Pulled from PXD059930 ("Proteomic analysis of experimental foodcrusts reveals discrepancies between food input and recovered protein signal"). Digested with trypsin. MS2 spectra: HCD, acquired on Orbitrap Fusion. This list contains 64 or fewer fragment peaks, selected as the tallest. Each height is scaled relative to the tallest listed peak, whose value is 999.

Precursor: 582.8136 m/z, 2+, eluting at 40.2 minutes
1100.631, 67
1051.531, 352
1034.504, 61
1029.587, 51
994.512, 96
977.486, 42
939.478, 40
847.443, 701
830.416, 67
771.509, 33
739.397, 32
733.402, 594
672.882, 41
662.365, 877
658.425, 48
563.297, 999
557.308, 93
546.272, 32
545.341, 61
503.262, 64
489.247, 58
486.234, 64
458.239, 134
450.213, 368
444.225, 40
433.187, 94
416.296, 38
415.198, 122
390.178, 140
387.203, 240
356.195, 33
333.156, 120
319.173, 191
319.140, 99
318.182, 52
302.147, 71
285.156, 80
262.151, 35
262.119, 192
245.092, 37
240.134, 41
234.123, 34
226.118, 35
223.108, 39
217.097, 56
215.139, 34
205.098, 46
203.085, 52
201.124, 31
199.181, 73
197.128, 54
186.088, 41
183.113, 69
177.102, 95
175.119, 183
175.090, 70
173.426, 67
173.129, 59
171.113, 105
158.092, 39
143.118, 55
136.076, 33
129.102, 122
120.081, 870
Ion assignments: {"y1 +R": 175.12, "y2 +S": 262.15, "y3 +G": 319.17, "y4 +M": 450.21, "y5 +I": 563.30, "y6 +V": 662.37, "y7 +A": 733.40, "y8 +N": 847.44, "y9 +F": 994.51, "y10 +G": 1051.53, "b2 +LG": 171.11, "b3 +F": 318.18, "b5 +NA": 503.26, "y1-17": 158.09, "y3-17": 302.15, "y4-17": 433.19, "y5-17": 546.27, "y8-17": 830.42, "y9-17": 977.49, "y9-17(2+)": 489.25, "y10-17": 1034.50, "b4-17": 415.20, "b5-17": 486.23, "a2": 143.12, "int GF-28": 177.10, "int NA": 186.09, "int GF": 205.10, "int FN-28": 234.12, "int FN": 262.12, "int NAV": 285.16, "int GFN": 319.14, "int FNA": 333.16, "int GFNA": 390.18, "imm. F": 120.08}
Potential peptides:
1. LGFNAVIMGSR: 0.99
Modifications: none
Mass error: +0.5 ppm
Cleavages seen: 10 of 10
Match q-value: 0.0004
Order taken from the database: none